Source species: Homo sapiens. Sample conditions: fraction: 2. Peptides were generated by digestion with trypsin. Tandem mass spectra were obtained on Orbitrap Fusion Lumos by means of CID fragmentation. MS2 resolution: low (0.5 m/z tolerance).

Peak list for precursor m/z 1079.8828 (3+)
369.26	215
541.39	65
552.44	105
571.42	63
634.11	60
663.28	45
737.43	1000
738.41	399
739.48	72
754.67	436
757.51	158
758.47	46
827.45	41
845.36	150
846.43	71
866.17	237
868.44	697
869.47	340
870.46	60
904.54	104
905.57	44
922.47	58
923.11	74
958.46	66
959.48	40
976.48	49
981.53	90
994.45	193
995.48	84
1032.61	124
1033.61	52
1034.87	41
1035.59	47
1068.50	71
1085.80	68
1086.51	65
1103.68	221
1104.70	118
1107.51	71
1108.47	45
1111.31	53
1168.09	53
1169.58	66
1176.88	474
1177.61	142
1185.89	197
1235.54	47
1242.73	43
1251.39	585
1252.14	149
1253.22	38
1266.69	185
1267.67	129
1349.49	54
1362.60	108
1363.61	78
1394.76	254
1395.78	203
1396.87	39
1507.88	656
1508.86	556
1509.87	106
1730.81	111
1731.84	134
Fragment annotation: 369.26 (y3 +PPR); 541.39 (y5 +GD); 737.43 (y7 +PV); 868.44 (y8 +M); 981.53 (y9 +L); 1169.58 (y11 +TS); 1730.81 (y16); 866.17 (y16^2); 922.47 (y17^2 +L); 571.42 (b3 +[TMT6plex]-DLL); 757.51 (b5 +SV); 904.54 (b6 +F); 1032.61 (b7 +Q); 552.44 (b8^2 +A); 1266.69 (b9 +Y); 1394.76 (b10 +Q); 1507.88 (b11 +L); 754.67 (b11^2); 1185.89 (b19^2); 1251.39 (b20^2 +M); 1349.49 (b22^2 +PV); 1176.88 (b19-H2O^2); 1103.68 (b8 or y20^2); 738.41 (y7+i); 758.47 (b5+i); 869.47 (y8+i); 905.57 (b6+i); 1033.61 (b7+i); 1267.67 (b9+i); 1395.78 (b10+i); 1508.86 (b11+i); 1731.84 (y16+i)
Proposed peptide: [TMT6plex]-DLLSVFQAYQLPADDYTSLMPVGDPPR
Match confidence: 0.99
Molecular formula: C144[13C]4H226N33[15N]O45S
Explained intensity: 77%
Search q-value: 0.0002